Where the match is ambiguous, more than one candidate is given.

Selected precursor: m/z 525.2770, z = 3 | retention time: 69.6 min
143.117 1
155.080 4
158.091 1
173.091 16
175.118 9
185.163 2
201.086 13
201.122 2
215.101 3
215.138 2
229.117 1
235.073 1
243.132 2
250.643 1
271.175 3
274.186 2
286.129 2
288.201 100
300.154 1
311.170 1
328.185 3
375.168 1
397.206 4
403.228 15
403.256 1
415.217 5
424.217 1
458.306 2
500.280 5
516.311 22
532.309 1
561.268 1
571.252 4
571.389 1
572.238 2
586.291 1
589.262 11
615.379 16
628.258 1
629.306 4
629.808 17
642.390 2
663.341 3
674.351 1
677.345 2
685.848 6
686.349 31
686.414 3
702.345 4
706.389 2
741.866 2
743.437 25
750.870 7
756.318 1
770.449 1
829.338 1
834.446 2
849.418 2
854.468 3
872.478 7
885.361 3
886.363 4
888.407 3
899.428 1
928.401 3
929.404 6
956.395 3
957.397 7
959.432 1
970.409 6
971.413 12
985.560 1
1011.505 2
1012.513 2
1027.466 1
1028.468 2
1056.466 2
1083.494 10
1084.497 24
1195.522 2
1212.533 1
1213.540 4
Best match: AEISM(cam)LEGAVLDIR, probability 65%; alternatively (cam)-AEISMLEGAVLDIR, probability 5%; alternatively another sequence or form, probability 30%
The peaks do not settle the modification site.
Neutral mass: 1572.809 Da
Ions assigned for the leading candidate: 175.118 y1, 288.201 y2, 403.228 y3, 516.311 y4, 615.379 y5, 686.414 y6, 743.437 y7, 872.478 y8, 985.560 y9, 201.086 b2, 589.262 b5, 702.345 b6, 888.407 b8, 158.091 y1-NH3, 271.175 y2-NH3, 854.468 y8-H2O, 571.252 b5-H2O, 173.091 a2, 561.268 a5, 674.351 a6, 201.122 internal IS, 215.138 internal EI-CO, 229.117 internal LD, 243.132 internal EI, 300.154 internal LEG, 328.185 internal VLD

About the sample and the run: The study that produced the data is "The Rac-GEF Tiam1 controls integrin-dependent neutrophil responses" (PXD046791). Sample organism: Mus musculus. Recorded for this sample: material: neutrophils; treatment: fMLP; bait GST-Rac1-G15A; extract: GST-Rac1-G15A pull-down, high-pH reversed-phase fractions. Proteolytic enzyme: trypsin. Instrument used: Orbitrap Fusion Lumos. Fragmentation used: HCD.